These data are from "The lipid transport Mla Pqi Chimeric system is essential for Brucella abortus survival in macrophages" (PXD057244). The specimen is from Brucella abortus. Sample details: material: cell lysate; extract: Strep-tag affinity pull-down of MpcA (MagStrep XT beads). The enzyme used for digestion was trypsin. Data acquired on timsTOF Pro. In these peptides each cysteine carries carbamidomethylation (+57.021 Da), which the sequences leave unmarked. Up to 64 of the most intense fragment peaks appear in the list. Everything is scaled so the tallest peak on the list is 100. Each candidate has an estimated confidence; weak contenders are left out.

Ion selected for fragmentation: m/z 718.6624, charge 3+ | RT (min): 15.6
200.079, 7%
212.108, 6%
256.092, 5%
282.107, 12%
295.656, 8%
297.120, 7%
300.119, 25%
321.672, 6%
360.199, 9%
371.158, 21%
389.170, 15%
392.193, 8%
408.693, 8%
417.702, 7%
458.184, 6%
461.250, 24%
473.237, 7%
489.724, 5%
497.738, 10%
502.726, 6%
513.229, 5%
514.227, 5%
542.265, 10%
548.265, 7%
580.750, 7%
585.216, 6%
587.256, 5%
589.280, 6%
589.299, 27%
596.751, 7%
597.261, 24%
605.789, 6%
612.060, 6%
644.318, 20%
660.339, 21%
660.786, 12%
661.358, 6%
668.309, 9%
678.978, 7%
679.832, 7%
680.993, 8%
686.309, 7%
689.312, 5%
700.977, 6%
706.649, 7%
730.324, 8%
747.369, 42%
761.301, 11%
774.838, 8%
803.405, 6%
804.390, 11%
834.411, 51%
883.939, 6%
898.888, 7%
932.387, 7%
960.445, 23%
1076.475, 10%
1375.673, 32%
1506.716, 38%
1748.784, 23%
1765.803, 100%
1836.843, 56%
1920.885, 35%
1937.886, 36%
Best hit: DTTACVMRQEQSSAQTGQR
Confidence: confident
Lower-ranked matches: none in contention
Explained intensity: 69%
Backbone bonds with an ion: 13 of 18
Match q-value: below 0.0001
Protein match: Invasion protein B homolog BruAb1_0366 (BruAb1_0366, Q57F20)
Organism: Brucella abortus
Neutral mass: 2152.965 Da
Assignments:
b(3)-H2O 300.12
y(6)-H2O++ 321.67
y(3) 360.20
b(4)-H2O 371.16
b(4) 389.17
y(8)++ 417.70
y(4) 461.25
int. RQEQ 542.27
y(5) 589.30
b(10)++ 596.75
y(6) 660.34
b(11)++ 660.79
y(12)-NH3++ 679.83
y(7) 747.37
b(7)-H2O 761.30
b(14)-NH3++ 774.84
y(14)++ 803.41
y(8) 834.41
y(17)-H2O++ 960.45
y(12) 1375.67
y(13) 1506.72
y(15)-NH3 1748.78
y(15) 1765.80
y(16) 1836.84
y(17)-NH3 1920.89
y(17) 1937.89